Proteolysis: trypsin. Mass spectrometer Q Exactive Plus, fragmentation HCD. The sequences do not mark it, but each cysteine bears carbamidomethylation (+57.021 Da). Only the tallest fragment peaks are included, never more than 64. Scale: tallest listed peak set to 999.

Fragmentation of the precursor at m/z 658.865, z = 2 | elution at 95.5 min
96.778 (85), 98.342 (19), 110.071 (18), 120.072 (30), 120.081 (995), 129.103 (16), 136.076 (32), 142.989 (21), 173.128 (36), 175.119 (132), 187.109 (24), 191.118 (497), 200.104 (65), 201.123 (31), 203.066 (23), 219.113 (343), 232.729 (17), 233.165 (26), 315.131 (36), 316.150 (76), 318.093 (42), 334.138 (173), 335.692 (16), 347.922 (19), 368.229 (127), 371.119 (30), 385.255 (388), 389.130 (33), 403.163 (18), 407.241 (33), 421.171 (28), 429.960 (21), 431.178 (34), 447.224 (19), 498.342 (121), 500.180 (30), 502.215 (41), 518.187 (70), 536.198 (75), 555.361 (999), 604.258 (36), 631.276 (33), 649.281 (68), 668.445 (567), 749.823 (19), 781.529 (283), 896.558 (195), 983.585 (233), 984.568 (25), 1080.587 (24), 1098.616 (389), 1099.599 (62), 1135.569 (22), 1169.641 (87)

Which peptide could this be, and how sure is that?
FADSDLIGLPIR, near certain, 99%

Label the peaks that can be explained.
y5 = 555.36 | F immonium = 120.08 | y6 = 668.45 | a2 = 191.12 | y10 = 1098.62 | y3 = 385.26 | b2 = 219.11 | y7 = 781.53 | y9 = 983.59 | y8 = 896.56 | b3 = 334.14 | y1 = 175.12 | y3-NH3 = 368.23 | y4 = 498.34 | y11 = 1169.64 | internal-SDL = 316.15 | b5 = 536.20 | b5-H2O = 518.19 | b6 = 649.28 | internal-DSD = 318.09 | internal-DSDL = 431.18 | internal-ADSD = 389.13 | b6-H2O = 631.28 | b4 = 421.17 | internal-DS = 203.07 | b4-H2O = 403.16

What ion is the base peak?
That peak, m/z 555.361, is y5: the last 5 residues (GLPIR), charge 1+.

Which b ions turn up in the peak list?
b2, b3, b4, b5 and b6.

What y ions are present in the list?
y1, y3, y4, y5, y6, y7, y8, y9, y10 and y11.